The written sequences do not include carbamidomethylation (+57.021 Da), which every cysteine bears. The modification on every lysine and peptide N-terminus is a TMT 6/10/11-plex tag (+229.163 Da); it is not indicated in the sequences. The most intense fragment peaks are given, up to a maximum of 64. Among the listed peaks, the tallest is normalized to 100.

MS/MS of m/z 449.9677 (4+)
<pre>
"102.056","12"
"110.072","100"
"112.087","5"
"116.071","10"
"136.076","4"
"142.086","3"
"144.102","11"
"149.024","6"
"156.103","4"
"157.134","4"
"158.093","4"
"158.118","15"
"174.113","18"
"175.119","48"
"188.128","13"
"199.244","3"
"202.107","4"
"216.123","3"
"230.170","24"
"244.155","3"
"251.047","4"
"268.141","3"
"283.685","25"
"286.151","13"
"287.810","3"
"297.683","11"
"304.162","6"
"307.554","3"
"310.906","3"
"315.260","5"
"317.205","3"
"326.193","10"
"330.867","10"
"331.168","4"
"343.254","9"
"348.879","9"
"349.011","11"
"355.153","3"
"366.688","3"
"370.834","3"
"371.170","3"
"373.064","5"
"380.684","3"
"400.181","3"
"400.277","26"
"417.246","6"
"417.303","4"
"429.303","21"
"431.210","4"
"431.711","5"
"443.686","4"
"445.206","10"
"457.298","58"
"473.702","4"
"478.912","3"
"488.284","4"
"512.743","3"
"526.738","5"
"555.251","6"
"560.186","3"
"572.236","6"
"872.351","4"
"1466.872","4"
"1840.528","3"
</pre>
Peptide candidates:
- IGGHGAEYGAEALER and a calcium ion in place of two protons (+37.947 Da), position not fixed by the fragments (90%)
Precursor neutral mass: 1795.842 Da
Assignments: E immonium = 102.056; H immonium = 110.072; R-17 immonium = 112.087; Y immonium = 136.076; y1-17 = 158.093; y1 = 175.119; tag ion = 230.170; y2-18 = 286.151; b4^2+ = 297.683; y2 = 304.162; a1 = 315.260; b5^2+ = 326.193; b1 = 343.254; b2 = 400.277; y3 = 417.246; a3 = 429.303; b7^2+ = 445.206; b3 = 457.298; y4 = 488.284; b8^2+ = 526.738; b9^2+ = 555.251

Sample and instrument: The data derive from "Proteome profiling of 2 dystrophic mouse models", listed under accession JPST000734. The biological source of the sample is Mus musculus. The sample: strain: C57BL/6 background; material: tibialis anterior muscle; health: mixed: healthy and Duchenne muscular dystrophy models; time: 80 weeks of age; multiplexed genotypes: wild type, mdx, mdx52 (3 mice each); fraction: IEF fraction 69. Proteins were subjected to digestion with trypsin. Instrument: Q Exactive; fragmentation: HCD.